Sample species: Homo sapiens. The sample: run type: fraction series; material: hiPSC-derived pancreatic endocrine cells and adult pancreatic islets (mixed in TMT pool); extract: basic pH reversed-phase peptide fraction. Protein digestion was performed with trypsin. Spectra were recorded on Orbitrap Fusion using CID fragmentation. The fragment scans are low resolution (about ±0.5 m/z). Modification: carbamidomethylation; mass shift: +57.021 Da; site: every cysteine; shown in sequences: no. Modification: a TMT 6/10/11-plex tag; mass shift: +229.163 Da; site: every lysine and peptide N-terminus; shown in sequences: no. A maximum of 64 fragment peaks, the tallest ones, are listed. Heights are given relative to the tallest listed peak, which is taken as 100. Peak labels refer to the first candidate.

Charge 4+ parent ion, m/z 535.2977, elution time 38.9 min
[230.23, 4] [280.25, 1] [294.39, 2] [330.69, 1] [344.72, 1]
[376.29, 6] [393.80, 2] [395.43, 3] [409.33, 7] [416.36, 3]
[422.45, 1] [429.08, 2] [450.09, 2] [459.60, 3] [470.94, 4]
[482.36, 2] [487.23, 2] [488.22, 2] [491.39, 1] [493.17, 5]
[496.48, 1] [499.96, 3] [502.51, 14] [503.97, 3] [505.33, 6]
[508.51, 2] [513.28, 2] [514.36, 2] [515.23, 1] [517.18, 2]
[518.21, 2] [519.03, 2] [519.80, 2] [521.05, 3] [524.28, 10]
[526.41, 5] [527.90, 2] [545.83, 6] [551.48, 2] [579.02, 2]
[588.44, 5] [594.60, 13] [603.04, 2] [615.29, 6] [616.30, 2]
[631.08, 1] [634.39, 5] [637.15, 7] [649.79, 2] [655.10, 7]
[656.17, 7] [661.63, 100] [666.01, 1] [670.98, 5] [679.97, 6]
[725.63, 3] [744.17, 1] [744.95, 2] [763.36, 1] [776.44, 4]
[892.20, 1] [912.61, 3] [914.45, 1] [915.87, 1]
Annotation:
m/z 376.29: y1 +K
m/z 505.33: y2 +E
m/z 634.39: y3 +E
m/z 524.28: y6²⁺ +REE
m/z 661.63: y8²⁺ +WS
m/z 776.44: y10²⁺ +TE
m/z 545.83: b5²⁺
m/z 502.51: b4²⁺ or b8³⁺
Sequence: KTEWSREEEEK (confidence 99%)
Mods: only the fixed ones
Molecular formula: C85[13C]12H155N20[15N]3O30
Mass error: -0.3 ppm
Cleavages seen: 6 of 10
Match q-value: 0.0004
Species: Homo sapiens
Order not fixed by the main ion series: T2-E3, W4-S5, R6-E8